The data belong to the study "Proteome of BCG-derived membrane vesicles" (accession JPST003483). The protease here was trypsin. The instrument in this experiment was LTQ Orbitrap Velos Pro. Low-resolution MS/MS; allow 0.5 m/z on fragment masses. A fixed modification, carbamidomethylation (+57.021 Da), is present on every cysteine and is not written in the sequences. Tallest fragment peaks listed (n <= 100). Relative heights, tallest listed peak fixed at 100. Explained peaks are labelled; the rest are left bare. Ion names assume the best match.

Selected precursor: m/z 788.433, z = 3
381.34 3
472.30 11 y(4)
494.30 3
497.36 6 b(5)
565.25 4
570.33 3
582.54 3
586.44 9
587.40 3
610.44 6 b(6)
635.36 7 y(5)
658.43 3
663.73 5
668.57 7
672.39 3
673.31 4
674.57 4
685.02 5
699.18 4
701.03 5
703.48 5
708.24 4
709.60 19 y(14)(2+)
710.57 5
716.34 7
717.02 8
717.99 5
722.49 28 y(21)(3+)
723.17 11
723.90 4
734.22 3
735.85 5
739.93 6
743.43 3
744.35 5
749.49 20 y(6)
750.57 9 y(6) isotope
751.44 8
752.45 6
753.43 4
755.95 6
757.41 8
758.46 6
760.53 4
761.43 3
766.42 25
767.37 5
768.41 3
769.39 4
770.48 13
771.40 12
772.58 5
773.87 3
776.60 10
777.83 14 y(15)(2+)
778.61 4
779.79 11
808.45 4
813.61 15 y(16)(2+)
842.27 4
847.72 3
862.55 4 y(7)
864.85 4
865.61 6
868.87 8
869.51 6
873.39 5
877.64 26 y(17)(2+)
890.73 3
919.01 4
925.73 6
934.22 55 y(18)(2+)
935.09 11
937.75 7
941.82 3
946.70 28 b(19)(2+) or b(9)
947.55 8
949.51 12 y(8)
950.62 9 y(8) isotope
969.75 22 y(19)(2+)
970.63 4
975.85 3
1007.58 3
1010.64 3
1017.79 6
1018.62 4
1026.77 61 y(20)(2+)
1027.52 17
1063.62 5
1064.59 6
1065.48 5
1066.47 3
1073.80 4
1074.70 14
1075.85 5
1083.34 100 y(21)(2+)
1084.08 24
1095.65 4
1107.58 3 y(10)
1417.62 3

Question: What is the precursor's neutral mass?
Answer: In daltons, 2362.277, from (m/z − 1.00728) × 3.

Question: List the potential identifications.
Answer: VVLNAIQAHPGVGSASLNYPLSR
Reliability: very high

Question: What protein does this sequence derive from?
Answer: Probable cation-transporting ATPase I (ctpH, A0A045HTY2), residues 92 to 114 (not unique: other genes encoding it, 1).

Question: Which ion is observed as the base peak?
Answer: The peak at m/z 1083.34 comes from y(21)(2+), that is, the last 21 residues (LNAIQAHPGVGSASLNYPLSR), charge 2+.